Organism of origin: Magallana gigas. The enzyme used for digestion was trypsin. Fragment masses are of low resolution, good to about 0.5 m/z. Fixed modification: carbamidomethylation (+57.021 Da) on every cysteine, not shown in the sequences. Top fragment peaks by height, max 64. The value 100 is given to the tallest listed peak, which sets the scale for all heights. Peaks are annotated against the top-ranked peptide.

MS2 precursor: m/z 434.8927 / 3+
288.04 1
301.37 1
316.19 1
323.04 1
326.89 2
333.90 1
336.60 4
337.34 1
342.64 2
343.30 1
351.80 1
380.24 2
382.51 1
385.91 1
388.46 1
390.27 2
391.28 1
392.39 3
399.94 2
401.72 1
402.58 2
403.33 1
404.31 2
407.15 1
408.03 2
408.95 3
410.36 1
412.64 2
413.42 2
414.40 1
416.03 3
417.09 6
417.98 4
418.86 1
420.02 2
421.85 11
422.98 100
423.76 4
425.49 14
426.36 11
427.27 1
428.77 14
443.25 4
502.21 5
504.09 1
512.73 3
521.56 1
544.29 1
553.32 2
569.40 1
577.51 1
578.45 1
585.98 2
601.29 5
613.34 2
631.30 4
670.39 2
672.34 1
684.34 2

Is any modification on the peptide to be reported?
No, none.

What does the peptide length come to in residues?
12 residues.

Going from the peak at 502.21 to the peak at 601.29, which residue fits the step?
Delta = 99.08; match: valine (V) (residue mass 99.07).

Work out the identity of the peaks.
- b8-18(2+), 421.85
- b4, 502.21
- b5, 601.29
- y4, 443.25
- b6(2+), 336.60
- y6, 631.30
- y7-18, 684.34

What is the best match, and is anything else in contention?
{"RSEEVASTPQAK": "99%"}

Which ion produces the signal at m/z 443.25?
The peak at m/z 443.25 comes from y4, that is, the last 4 residues (PQAK), charge 1+.

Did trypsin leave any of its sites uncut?
It contains 1, located after R1.

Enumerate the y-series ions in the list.
y4 and y6.

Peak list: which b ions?
b4, b5 and b6.